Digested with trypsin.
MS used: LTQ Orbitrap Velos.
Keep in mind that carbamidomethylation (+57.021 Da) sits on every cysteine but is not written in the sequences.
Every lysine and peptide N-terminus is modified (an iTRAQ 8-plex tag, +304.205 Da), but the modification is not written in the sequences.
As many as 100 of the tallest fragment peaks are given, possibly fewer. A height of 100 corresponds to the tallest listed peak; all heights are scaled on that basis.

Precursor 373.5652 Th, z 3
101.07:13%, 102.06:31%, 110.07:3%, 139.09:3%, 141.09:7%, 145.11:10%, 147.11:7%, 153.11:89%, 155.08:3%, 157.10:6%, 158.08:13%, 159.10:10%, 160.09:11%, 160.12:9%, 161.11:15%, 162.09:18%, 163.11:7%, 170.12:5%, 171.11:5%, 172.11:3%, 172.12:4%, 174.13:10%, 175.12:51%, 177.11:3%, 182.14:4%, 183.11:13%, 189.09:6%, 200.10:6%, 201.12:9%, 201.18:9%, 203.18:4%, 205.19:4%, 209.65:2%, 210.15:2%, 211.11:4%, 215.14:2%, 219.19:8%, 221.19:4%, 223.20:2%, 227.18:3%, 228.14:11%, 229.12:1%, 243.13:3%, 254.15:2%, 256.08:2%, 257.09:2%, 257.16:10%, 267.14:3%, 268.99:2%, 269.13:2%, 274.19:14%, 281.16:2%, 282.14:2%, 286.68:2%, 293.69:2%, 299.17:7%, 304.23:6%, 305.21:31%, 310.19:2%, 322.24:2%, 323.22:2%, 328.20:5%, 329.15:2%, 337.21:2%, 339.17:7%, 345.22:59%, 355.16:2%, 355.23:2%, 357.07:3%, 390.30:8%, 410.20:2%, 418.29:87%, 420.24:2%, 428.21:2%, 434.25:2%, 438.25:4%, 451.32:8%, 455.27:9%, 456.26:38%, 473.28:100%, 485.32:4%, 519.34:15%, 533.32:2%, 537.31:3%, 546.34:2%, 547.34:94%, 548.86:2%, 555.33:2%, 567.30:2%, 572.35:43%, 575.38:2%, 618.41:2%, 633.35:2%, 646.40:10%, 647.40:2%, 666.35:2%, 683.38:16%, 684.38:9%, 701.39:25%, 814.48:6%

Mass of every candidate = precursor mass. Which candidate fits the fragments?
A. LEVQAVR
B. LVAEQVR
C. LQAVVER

Which one? A, LEVQAVR.

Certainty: 99%
Assignments: 175.12 [y1+], 274.19 [y2+], 345.22 [y3+], 473.28 [y4+], 572.35 [y5+], 286.68 [y5++], 701.39 [y6+], 418.29 [b1+], 547.34 [b2+], 646.40 [b3+], 257.16 [y2-NH3+], 328.20 [y3-NH3+], 455.27 [y4-H2O+], 456.26 [y4-NH3+], 555.33 [y5-NH3+], 683.38 [y6-H2O+], 684.38 [y6-NH3+], 390.30 [a1+], 519.34 [a2+], 618.41 [a3+], 171.11 [int(AV)], 172.11 [int(QA-CO)], 200.10 [int(QA)], 299.17 [int(VQA)], 428.21 [int(EVQA)], 101.07 [imm. Q], 102.06 [imm. E], 305.21 [intact tag]